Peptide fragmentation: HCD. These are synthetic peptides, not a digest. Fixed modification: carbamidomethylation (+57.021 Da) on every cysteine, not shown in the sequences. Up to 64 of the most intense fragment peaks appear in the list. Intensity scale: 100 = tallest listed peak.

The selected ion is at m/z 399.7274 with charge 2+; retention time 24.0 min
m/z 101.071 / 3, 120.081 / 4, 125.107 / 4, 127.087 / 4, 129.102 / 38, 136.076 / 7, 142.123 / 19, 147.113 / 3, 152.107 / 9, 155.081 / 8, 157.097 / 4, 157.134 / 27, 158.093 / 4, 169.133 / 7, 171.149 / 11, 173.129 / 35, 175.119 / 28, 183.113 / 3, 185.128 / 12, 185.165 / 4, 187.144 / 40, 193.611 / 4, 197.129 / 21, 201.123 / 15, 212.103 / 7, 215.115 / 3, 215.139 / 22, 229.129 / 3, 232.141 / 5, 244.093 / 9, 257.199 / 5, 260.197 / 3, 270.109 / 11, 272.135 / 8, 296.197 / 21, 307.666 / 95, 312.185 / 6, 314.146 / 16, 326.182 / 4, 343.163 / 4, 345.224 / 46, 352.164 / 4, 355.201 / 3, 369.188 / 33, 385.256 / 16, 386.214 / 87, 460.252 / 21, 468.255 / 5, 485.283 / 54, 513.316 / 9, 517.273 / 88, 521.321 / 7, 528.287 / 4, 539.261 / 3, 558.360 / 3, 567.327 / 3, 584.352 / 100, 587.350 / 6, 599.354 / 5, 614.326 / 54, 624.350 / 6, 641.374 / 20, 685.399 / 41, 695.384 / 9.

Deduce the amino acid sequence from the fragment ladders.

The precursor at m/z 399.7274, charge 2+, has a neutral mass of 797.440 Da.

Beginning at water plus a proton (19.018), read the y ions from the C-terminus:
y1 175.119: +156.101 = R
y2 232.141: +57.022 = G
y3 345.224: +113.083 = L/I
y4 460.252: +115.028 = D
y5 517.273: +57.021 = G
y6 614.326: +97.053 = P
From the final y ion to the full peptide (MH+): 184.12 = a mass that would fit A + L/I

Sequence with mass gaps: [184.12]PGDLGR. Any L could be I.

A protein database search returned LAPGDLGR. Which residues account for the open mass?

184.12 Da is LA, whose residues add up to 184.121.
Calculated mass 797.440 Da; observed 797.440 Da.

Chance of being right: 99%
Peaks accounted for:
| m/z | ion |
|---|---|
| 175.119 | y_1 |
| 232.141 | y_2 |
| 345.224 | y_3 |
| 460.252 | y_4 |
| 517.273 | y_5 |
| 614.326 | y_6 |
| 307.666 | y_6++ |
| 185.128 | b_2 |
| 158.093 | y_1-NH3 |
| 215.115 | y_2-NH3 |
| 157.134 | a_2 |
| 270.109 | internal-PGD |
| 343.163 | internal-GDLG |